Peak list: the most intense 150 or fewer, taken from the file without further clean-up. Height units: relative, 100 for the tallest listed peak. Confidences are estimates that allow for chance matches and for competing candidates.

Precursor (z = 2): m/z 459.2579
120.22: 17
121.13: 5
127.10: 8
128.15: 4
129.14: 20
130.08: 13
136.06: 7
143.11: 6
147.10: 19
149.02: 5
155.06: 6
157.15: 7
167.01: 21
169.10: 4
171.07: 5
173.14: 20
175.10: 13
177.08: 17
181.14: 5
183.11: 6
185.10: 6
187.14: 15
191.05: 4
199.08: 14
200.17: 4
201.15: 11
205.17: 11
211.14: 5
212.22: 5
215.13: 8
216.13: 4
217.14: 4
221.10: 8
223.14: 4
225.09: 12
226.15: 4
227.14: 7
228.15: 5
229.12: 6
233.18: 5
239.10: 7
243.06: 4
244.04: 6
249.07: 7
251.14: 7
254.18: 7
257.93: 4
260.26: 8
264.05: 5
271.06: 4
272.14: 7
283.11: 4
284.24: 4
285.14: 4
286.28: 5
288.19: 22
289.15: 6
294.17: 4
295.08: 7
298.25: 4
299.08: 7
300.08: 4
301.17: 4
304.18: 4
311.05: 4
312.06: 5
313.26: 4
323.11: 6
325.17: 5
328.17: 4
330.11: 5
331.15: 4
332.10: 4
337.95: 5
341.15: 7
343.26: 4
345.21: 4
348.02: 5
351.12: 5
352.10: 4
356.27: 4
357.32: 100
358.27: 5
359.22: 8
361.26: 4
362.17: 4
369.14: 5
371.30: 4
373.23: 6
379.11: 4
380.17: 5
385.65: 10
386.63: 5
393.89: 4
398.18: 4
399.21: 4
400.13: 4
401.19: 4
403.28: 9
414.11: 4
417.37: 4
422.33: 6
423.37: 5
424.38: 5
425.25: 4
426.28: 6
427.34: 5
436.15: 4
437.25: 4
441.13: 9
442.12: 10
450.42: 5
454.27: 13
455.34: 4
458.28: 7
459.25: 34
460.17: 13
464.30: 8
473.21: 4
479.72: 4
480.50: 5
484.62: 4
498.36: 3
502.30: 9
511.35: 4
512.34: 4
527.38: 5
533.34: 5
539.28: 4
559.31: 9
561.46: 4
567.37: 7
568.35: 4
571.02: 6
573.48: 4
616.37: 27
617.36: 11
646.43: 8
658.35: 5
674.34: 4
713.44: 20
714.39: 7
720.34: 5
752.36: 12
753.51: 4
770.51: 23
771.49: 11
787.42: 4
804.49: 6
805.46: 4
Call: FGPGGQ(deam)LIK
Certainty: near certain, 98%
PTMs: deamidation on Q6
Chemical formula: C43H68N10O12
Monoisotopic mass: 916.5018 Da
Precursor error: -0.6 ppm
Intensity explained: 28%
Cleavages seen: 8 of 8
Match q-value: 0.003
Source protein: Protein transport protein Sec16A (SEC16A, O15027)
Residues: 1454-1462
Precursor neutral mass: 916.501 Da
Stretches of unproven order: none
Matched peaks:
357.32,y7²⁺
616.37,y6
770.51,y8
713.44,y7
129.14,y1-H2O
147.10,y1
177.08,a2
187.14,b2-H2O
205.17,b2
617.36,y6 M+1
559.31,y5
502.30,y4
260.26,y2
359.22,b4
341.15,b4-H2O
714.39,y7 M+1
373.23,y3
658.35,b7
398.18,b5-H2O

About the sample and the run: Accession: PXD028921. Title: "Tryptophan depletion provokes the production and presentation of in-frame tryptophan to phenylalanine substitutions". The sample originates from Homo sapiens. The sample: material: cells; treatment: mock; extract: anti-V5 immunoprecipitation, in-gel tryptic digest; method: nanoLC-MS/MS, Orbitrap Fusion. The proteins were cleaved with trypsin. Fragmentation method: HCD. Low-resolution MS/MS; allow 0.5 m/z on fragment masses.